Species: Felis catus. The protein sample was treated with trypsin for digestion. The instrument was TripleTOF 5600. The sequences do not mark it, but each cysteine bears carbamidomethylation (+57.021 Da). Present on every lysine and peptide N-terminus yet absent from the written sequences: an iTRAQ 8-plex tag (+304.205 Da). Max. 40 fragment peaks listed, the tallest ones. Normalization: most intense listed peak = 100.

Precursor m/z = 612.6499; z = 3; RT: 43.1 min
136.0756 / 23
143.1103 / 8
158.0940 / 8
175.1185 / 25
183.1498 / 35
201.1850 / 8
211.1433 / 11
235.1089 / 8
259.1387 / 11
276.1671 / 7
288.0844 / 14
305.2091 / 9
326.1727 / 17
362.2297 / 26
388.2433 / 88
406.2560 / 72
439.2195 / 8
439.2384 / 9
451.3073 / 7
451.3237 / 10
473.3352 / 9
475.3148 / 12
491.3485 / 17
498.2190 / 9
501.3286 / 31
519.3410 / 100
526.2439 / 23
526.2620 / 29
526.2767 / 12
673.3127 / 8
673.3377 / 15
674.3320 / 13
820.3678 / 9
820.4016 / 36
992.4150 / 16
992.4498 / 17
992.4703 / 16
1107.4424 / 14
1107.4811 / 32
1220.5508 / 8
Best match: TIPIDGDFFSYTR
Confidence: 0.99
Not ruled out: -
Formula: C78[13C]7H126N19[15N]O25
Calculated monoisotopic mass: 1834.9408 Da
Matched intensity: 64%
Bonds covered: 11 of 12
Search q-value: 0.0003
Species: Felis catus
Assignments:
136.0756 / 23 [Imm-Y]
143.1103 / 8 [?]
158.0940 / 8 [y1-NH3]
175.1185 / 25 [y1]
183.1498 / 35 [int. IP-CO]
201.1850 / 8 [?]
211.1433 / 11 [int. IP]
235.1089 / 8 [int. FS]
259.1387 / 11 [y2-NH3]
276.1671 / 7 [y2]
288.0844 / 14 [int. DGD]
305.2091 / 9 [?]
326.1727 / 17 [int. PID]
362.2297 / 26 [?]
388.2433 / 88 [?]
406.2560 / 72 [b1]
439.2195 / 8 [?]
439.2384 / 9 [y3]
451.3073 / 7 [?]
451.3237 / 10 [?]
473.3352 / 9 [?]
475.3148 / 12 [?]
491.3485 / 17 [a2]
498.2190 / 9 [int. PIDGD]
501.3286 / 31 [b2-H2O]
519.3410 / 100 [b2]
526.2439 / 23 [?]
526.2620 / 29 [y4]
526.2767 / 12 [?]
673.3127 / 8 [?]
673.3377 / 15 [y5]
674.3320 / 13 [?]
820.3678 / 9 [?]
820.4016 / 36 [y6]
992.4150 / 16 [?]
992.4498 / 17 [y8]
992.4703 / 16 [?]
1107.4424 / 14 [?]
1107.4811 / 32 [y9]
1220.5508 / 8 [y10]